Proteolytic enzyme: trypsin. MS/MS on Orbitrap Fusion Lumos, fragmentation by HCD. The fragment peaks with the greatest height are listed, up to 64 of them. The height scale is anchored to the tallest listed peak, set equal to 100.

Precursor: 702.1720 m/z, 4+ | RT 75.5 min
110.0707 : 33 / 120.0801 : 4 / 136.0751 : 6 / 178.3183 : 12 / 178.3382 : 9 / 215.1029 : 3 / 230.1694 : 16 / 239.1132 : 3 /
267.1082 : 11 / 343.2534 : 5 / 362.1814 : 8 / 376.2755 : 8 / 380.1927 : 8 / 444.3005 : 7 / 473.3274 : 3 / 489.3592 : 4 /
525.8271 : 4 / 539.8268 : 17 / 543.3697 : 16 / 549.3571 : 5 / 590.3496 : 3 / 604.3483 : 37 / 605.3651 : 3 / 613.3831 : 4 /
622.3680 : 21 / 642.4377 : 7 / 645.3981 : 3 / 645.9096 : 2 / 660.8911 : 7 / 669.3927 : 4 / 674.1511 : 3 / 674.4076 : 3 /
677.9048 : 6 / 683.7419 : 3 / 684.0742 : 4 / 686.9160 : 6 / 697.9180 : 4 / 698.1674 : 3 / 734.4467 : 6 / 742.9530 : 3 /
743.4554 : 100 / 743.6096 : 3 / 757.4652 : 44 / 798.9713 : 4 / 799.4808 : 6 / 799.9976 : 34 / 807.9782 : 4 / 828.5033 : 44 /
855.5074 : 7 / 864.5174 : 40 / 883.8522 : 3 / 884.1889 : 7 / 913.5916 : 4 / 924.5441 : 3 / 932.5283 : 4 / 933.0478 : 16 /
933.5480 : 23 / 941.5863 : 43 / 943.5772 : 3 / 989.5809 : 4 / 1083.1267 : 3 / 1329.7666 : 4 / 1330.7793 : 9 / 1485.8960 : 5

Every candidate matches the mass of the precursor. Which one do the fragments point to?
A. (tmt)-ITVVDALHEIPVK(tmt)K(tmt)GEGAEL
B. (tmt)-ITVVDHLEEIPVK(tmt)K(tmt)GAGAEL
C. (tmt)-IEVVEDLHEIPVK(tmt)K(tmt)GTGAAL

(A)
Matching the b and y ions to the spectrum gives 20 for A, 6 for B and 2 for C.

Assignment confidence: 0.99
Assignments: imm(H) = 110.0707; int(VD) = 215.1029; tag ion = 230.1694; int(HE-CO) = 239.1132; int(HE) = 267.1082; b1 = 343.2534; int(LHE-H2O) = 362.1814; int(LHE) = 380.1927; b2 = 444.3005; b8^2+ = 539.8268; b3 = 543.3697; b9^2+ = 604.3483; y13^3+ = 622.3680; b4 = 642.4377; y8^2+ = 645.3981; b10^2+ = 660.8911; y15^3+ = 683.7419; y15^3+ iso1 = 684.0742; prec-NH3^4+ = 697.9180; prec-NH3^4+ iso1 = 698.1674; y10-H2O^2+ = 734.4467; y10^2+ = 743.4554; b5 = 757.4652; y11^2+ = 799.9976; b6 = 828.5033; y12-H2O^2+ = 855.5074; y12^2+ = 864.5174; a7 = 913.5916; y7 = 932.5283; y13^2+ = 933.0478; y13^2+ iso1 = 933.5480; b7 = 941.5863; y14^2+ = 989.5809; y10 = 1485.8960